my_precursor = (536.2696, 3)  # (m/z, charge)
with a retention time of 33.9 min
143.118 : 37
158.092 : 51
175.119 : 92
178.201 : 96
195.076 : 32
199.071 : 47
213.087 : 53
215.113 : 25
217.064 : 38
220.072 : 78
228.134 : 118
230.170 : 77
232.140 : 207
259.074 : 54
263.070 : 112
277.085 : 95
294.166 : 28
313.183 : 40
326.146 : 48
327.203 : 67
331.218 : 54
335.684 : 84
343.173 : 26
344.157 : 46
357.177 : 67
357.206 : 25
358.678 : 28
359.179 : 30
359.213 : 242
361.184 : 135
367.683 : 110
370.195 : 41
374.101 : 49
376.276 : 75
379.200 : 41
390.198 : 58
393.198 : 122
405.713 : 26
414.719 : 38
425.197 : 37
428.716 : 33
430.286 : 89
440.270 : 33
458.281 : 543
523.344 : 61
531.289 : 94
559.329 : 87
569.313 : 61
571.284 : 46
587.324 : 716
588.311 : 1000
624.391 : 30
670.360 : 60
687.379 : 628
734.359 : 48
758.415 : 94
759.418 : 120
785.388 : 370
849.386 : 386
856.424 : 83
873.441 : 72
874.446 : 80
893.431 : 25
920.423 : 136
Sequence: [TMT6plex]-EVEM[Oxidation]DAVGK[Acetyl]EGR - 0.90
Mods: a TMT 6/10/11-plex tag on the N-terminus, oxidation on M4 and acetylation on K9; Theoretical neutral mass: 1605.7871 Da; Error: -0.1 ppm; Organism: Mus musculus; Order not shown by the fragments: none
Fragment assignments:
588.31 y5
587.32 b3
687.38 y6
458.28 b2
849.39 b5
785.39 b5-CH4SO
359.21 b1
232.14 y2
920.42 b6
361.18 y3
228.13 GK[Acetyl] internal
263.07 M[Oxidation]D internal
277.09 EM[Oxidation] internal
531.29 y4
758.42 y7
175.12 y1
430.29 a2
559.33 a3
856.42 y8-NH3
874.45 y8 isotope
230.17 cleaved tag
873.44 y8
327.20 VGK[Acetyl] internal
357.18 GK[Acetyl]E internal
569.31 b3-H2O
670.36 b4-CH4SO
331.22 a1
259.07 EM[Oxidation]-H2O internal
158.09 y1-NH3
734.36 b4
571.28 y5-NH3
344.16 y3-NH3
143.12 K(ac) immonium
428.72 y8-NH3++
440.27 b2-H2O
343.17 y3-H2O
215.11 y2-NH3

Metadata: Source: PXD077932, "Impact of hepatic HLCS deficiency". Sample from Mus musculus. Sample conditions: run type: fraction series; material: liver; genotype: Hlcs floxed; time: 24 h fasted; tmt mix: eGFP-injected control and iCre-injected Hlcs liver knockout; fraction: 21. Protein digestion was performed with trypsin. Fragmentation was carried out by HCD, with Orbitrap Fusion Lumos as the instrument.